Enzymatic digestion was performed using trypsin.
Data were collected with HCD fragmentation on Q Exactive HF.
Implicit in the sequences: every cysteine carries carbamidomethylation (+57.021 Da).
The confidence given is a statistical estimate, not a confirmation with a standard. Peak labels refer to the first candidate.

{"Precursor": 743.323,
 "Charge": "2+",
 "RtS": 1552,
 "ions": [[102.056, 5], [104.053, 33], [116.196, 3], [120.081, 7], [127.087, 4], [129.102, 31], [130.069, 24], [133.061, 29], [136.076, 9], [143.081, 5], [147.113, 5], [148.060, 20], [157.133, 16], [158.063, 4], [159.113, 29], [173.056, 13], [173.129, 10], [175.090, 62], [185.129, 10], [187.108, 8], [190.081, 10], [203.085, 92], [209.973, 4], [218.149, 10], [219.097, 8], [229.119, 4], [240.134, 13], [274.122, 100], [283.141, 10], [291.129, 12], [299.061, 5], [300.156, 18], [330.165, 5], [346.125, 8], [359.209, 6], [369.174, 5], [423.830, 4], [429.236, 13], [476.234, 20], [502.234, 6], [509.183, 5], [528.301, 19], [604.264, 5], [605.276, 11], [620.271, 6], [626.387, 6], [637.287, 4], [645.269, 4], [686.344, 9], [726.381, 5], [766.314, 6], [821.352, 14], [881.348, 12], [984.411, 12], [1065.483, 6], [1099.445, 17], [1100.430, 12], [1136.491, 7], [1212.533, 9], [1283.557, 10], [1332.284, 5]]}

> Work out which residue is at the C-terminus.
E (glutamate).

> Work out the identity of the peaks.
148.060 -> y1, 219.097 -> y2, 476.234 -> y4, 605.276 -> y5, 821.352 -> y7, 984.411 -> y8, 1099.445 -> y9, 1212.533 -> y10, 1283.557 -> y11, 203.085 -> b2, 274.122 -> b3, 502.234 -> b5, 175.090 -> a2, 143.081 -> int(AA), 157.133 -> int(AL-CO), 185.129 -> int(AL), 229.119 -> int(LD), 300.156 -> int(ALD), 346.125 -> int(SEE), 102.056 -> imm(E), 104.053 -> imm(M), 136.076 -> imm(Y)

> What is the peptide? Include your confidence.
MAALDYSEEKEAE [99%]

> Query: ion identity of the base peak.
At m/z 274.122: b3, corresponding to the first 3 residues (MAA), charge 1+.